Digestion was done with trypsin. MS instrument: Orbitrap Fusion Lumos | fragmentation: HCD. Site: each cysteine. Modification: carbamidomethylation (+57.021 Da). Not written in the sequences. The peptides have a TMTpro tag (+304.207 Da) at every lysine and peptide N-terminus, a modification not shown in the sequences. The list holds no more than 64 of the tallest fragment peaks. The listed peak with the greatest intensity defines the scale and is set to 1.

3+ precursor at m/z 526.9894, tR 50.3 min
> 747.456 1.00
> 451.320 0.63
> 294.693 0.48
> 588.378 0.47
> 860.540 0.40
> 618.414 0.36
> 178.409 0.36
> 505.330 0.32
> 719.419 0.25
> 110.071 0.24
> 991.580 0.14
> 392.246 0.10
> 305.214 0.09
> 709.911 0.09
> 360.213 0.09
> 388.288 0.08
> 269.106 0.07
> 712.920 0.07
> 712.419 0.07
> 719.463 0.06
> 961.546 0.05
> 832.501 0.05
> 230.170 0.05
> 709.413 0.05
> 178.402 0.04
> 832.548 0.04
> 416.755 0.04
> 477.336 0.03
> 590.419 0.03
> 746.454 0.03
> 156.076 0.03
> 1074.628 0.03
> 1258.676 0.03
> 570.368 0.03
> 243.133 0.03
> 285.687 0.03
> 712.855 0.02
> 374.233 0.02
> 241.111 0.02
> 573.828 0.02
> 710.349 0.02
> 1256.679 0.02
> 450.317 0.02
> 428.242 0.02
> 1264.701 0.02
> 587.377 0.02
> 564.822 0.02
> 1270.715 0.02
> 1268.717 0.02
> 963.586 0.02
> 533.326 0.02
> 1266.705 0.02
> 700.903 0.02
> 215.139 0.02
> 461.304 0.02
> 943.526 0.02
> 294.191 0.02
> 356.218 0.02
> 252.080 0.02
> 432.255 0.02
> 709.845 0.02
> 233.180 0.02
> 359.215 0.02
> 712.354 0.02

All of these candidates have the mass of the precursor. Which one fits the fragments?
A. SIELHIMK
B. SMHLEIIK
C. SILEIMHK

Choose C, SILEIMHK.

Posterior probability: 99%
Peak labels:
  110.071 immonium H
  215.139 int(LE-CO)
  241.111 int(MH-CO)
  243.133 int(LE)
  269.106 int(MH)
  294.693 y2 2+
  305.214 intact tag
  356.218 int(ILE)
  360.213 y3 2+
  392.246 b1
  416.755 y4 2+
  451.320 y1
  477.336 a2
  505.330 b2
  564.822 b7 2+
  570.368 y2-H2O
  588.378 y2
  590.419 a3
  618.414 b3
  719.419 y3
  719.463 a4
  747.456 b4
  832.501 y4
  832.548 a5
  860.540 b5
  943.526 y5-H2O
  961.546 y5
  963.586 a6
  991.580 b6
  1074.628 y6